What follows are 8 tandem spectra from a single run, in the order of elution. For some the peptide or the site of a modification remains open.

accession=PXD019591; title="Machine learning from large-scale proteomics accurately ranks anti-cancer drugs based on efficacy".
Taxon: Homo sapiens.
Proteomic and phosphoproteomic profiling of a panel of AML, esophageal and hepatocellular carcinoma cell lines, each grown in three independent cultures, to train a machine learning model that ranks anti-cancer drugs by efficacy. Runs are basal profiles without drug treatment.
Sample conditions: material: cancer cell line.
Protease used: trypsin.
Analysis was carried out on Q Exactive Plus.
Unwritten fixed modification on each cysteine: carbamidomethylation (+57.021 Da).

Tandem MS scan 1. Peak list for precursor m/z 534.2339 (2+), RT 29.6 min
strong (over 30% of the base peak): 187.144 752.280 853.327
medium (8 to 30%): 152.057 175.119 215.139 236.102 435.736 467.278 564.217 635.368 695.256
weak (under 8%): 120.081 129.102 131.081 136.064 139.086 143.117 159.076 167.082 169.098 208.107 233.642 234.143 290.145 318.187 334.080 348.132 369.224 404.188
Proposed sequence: TITGMCNN(deam)R - 98%
Ion assignments:
- 175.119: y1
- 290.145: y2
- 404.188: y3
- 564.217: y4
- 695.256: y5
- 348.132: y5^2
- 752.280: y6
- 853.327: y7
- 215.139: b2
- 187.144: a2
- 131.081: internal TG-28
- 159.076: internal TG

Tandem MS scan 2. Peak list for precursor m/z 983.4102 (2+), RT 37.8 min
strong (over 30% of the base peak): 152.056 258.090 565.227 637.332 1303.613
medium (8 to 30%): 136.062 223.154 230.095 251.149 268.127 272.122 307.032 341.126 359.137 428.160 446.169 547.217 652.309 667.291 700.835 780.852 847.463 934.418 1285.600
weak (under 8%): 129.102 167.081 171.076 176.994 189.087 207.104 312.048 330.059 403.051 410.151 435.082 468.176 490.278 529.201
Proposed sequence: HIKEEPLS(ph)EEEPCTST - 90%
Ion assignments:
- 468.176: y4
- 565.227: y5
- 251.149: b2
- 637.332: b5
- 847.463: b7
- 189.087: y2-18
- 547.217: y5-18
- 490.278: b4-18
- 1303.613: b11-98
- 652.309: b11-98^2
- 700.835: b12-98^2
- 780.852: b13-98^2
- 223.154: a2
- 934.418: p-98^2
- 230.095: internal PC-28
- 258.090: internal PC
- 341.126: internal PCT-18
- 359.137: internal PCT
- 446.169: internal PCTS

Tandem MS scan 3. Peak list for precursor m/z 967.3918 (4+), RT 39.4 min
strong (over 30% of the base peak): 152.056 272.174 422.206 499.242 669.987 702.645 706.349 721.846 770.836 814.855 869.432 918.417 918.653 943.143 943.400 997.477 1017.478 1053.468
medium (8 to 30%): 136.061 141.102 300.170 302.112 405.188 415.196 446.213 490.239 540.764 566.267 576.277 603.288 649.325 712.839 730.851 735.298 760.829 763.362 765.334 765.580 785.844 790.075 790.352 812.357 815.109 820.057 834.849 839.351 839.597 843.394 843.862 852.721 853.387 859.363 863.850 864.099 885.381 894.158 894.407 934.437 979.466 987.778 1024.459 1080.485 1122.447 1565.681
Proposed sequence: IWDPTPSHT(ph)PAGAAT(ph)PGRGDT(ph)PGHAT(ph)PGHGGATSSAR - 35% or IWDPT(ph)PSHTPAGAAT(ph)PGRGDT(ph)PGHAT(ph)PGHGGATSSAR - 20% or IWDPTPS(ph)HTPAGAAT(ph)PGRGDT(ph)PGHAT(ph)PGHGGATSSAR - 15% or IWDPT(ph)PSHT(ph)PAGAATPGRGDT(ph)PGHAT(ph)PGHGGATSSAR - 5%
The doubt is over which residue is modified.
Ion assignments (top candidate):
- 649.325: y7
- 706.349: y8
- 843.394: y9
- 422.206: y9^2
- 997.477: y11
- 499.242: y11^2
- 770.836: y16^2
- 735.298: y22^3
- 300.170: b2
- 415.196: b3
- 934.437: b8
- 979.466: y11-18
- 490.239: y11-18^2
- 540.764: y12-98^2
- 576.277: y13-98^2
- 721.846: y16-98^2
- 812.357: y17-98^2
- 1053.468: y22-98^2
- 1017.478: b9-98
- 1565.681: b15-98
- 1024.459: b20-98^2
- 272.174: a2
- 302.112: internal WD

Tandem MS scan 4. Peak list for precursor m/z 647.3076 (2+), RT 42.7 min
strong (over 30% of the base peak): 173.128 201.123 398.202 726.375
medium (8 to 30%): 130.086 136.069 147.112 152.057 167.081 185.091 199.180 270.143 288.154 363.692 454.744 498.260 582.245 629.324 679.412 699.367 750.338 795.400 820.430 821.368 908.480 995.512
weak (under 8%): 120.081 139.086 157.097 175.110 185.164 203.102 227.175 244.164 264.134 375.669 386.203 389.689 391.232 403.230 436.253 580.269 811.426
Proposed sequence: SISLS(ph)PPEQQK - 99%
Ion assignments:
- 147.112: y1
- 403.230: y3
- 629.324: y5
- 726.375: y6
- 363.692: y6^2
- 201.123: b2
- 288.154: b3
- 130.086: y1-17
- 386.203: y3-17
- 795.400: y7-98
- 398.202: y7-98^2
- 908.480: y8-98
- 454.744: y8-98^2
- 995.512: y9-98
- 498.260: y9-98^2
- 270.143: b3-18
- 173.128: a2
- 580.269: internal PPEQQ

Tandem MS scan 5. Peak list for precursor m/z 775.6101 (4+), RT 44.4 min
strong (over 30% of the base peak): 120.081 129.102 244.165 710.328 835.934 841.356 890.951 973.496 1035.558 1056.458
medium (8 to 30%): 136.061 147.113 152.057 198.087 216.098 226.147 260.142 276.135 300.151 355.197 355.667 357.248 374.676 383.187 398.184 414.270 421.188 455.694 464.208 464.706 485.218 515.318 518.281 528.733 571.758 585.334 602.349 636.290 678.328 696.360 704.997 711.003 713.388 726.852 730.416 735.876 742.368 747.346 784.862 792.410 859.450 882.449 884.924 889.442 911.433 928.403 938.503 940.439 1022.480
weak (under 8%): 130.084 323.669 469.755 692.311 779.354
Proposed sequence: M(ox)IHSPQMSQFQSLTHQS(ph)PPQQNVQPK - 75% or M(ox)IHSPQMSQFQSLT(ph)HQSPPQQNVQPK - 25%
The doubt is over which residue is modified.
Ion assignments (top candidate):
- 147.113: y1
- 244.165: y2
- 585.334: y5
- 713.388: y6
- 938.503: y8
- 469.755: y8^2
- 1035.558: y9
- 518.281: y9^2
- 784.862: y13^2
- 884.924: y15^2
- 1022.480: y17^2
- 398.184: b3
- 485.218: b4
- 710.328: b6
- 355.667: b6^2
- 421.188: b7^2
- 928.403: b8
- 464.706: b8^2
- 1056.458: b9
- 528.733: b9^2
- 129.102: y1-18
- 130.084: y1-17
- 355.197: y3-17
- 696.360: y6-17
- 735.876: y13-98^2
- 792.410: y14-98^2
- 835.934: y15-98^2
- 973.496: y17-98^2
- 692.311: b6-18
- 455.694: b8-18^2
- 940.439: b16-18^2
- 198.087: internal SQ-18
- 216.098: internal SQ
- 276.135: internal QF
- 120.081: F immonium

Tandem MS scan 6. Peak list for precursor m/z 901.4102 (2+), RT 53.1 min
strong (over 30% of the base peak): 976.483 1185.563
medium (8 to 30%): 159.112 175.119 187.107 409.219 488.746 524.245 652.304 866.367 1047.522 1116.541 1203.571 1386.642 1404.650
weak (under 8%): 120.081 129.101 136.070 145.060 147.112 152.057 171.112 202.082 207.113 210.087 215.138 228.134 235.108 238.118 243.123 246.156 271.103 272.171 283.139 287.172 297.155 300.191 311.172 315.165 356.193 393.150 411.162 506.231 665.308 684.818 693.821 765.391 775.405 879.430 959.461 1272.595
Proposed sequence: SVLGGSSS(ph)APNLQDYAR - 90% or SVLGGSS(ph)SAPNLQDYAR - 10%
The doubt is over which residue is modified.
Ion assignments (top candidate):
- 175.119: y1
- 246.156: y2
- 409.219: y3
- 524.245: y4
- 652.304: y5
- 765.391: y6
- 879.430: y7
- 976.483: y8
- 488.746: y8^2
- 1047.522: y9
- 187.107: b2
- 300.191: b3
- 506.231: y4-18
- 959.461: y8-17
- 1116.541: y10-98
- 1203.571: y11-98
- 1404.650: y14-98
- 159.112: a2
- 145.060: internal GS
- 171.112: internal LG
- 202.082: internal GGS
- 207.113: internal YA-28
- 228.134: internal NL
- 235.108: internal YA
- 283.139: internal APN
- 315.165: internal LGGS
- 356.193: internal NLQ

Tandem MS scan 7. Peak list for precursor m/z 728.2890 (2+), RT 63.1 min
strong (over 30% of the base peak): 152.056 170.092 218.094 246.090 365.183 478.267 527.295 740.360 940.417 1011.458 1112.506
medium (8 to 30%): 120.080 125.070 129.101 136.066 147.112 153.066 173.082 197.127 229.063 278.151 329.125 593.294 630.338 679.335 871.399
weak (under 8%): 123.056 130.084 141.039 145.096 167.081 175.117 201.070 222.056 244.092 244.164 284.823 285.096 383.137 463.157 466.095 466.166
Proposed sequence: NMTAS(ph)MFDLSMK - 98%
Ion assignments:
- 147.112: y1
- 278.151: y2
- 365.183: y3
- 478.267: y4
- 593.294: y5
- 740.360: y6
- 871.399: y7
- 246.090: b2
- 129.101: y1-18
- 130.084: y1-17
- 940.417: y8-98
- 1011.458: y9-98
- 1112.506: y10-98
- 229.063: b2-17
- 329.125: b3-18
- 218.094: a2
- 120.080: F immonium

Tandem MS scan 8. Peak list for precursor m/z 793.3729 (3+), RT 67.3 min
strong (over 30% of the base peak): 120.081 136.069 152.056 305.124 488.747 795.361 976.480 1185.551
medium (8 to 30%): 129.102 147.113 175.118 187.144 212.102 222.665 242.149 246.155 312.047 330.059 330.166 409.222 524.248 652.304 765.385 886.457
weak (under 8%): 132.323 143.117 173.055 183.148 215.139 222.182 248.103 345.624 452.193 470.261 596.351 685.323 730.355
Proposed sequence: AGLFSTSVLGGSS(ph)SAPNLQDYAR - 15% or AGLFSTS(ph)VLGGSSSAPNLQDYAR - 15% or AGLFSTSVLGGSSS(ph)APNLQDYAR - 15% or AGLFS(ph)TSVLGGSSSAPNLQDYAR - 15%
The doubt is over which residue is modified.
Ion assignments (top candidate):
- 175.118: y1
- 246.155: y2
- 409.222: y3
- 524.248: y4
- 652.304: y5
- 765.385: y6
- 976.480: y8
- 488.747: y8^2
- 242.149: b3
- 212.102: internal PN
- 120.081: F immonium